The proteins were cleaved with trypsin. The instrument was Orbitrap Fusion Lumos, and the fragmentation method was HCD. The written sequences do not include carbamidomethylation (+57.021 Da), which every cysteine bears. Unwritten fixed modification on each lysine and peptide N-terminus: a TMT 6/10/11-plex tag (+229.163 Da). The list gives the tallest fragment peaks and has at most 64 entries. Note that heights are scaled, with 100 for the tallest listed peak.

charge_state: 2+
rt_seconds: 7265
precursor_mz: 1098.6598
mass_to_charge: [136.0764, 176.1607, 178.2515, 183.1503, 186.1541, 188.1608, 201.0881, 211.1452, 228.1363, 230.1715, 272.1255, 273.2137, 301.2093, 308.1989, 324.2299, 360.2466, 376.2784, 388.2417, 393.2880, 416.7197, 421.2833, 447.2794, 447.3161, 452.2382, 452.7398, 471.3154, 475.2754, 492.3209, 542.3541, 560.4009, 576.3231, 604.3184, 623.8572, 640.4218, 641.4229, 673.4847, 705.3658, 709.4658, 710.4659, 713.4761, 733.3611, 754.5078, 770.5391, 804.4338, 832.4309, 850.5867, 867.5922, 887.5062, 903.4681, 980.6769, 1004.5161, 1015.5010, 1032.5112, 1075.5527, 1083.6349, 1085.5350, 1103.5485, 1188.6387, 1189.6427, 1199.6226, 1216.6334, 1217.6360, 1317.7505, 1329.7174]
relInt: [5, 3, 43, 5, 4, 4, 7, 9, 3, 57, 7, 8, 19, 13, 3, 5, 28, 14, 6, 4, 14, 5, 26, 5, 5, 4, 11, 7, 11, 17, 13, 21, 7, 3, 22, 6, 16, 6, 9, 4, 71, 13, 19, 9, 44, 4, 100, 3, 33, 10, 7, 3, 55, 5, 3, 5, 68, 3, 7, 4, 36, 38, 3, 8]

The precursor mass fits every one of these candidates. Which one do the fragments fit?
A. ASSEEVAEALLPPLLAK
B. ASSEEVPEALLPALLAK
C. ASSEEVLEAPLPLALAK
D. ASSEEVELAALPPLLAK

Answer A: ASSEEVAEALLPPLLAK. Counting the matched b and y ions gives 18 for A, 10 for B, 9 for C and 15 for D.

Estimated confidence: confident
Fragment matches:
  183.1503 int. LP-28
  201.0881 int. AE
  211.1452 int. LP
  230.1715 whole tag
  272.1255 int. AEA
  273.2137 a1
  301.2093 b1
  308.1989 int. LPP
  324.2299 int. LLP
  360.2466 a2
  376.2784 y1
  388.2417 b2
  421.2833 int. LLPP
  447.2794 a3
  447.3161 y2
  475.2754 b3
  492.3209 int. PPLLA
  560.4009 y3
  576.3231 a4
  604.3184 b4
  673.4847 y4
  705.3658 a5
  733.3611 b5
  770.5391 y5
  804.4338 a6
  832.4309 b6
  867.5922 y6
  903.4681 b7
  980.6769 y7
  1004.5161 a8
  1032.5112 b8
  1075.5527 a9
  1085.5350 b9-18
  1103.5485 b9
  1188.6387 a10
  1216.6334 b10
  1217.6360 b10+i
  1329.7174 b11